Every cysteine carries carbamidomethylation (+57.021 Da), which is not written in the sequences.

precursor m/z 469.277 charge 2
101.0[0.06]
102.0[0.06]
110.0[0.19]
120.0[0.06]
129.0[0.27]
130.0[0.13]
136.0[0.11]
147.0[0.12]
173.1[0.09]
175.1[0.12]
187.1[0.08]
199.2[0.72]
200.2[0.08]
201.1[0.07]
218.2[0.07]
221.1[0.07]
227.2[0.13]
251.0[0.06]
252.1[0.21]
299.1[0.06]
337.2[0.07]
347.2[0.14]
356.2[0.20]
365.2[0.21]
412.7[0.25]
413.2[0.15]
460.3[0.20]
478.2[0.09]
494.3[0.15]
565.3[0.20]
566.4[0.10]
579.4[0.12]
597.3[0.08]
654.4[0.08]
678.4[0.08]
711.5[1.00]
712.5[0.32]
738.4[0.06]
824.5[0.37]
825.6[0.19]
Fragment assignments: no assignments
Candidate: unknown

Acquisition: The sample was obtained from Homo sapiens. Enzyme used for proteolysis: trypsin. Fragment tolerance: 0.5 m/z.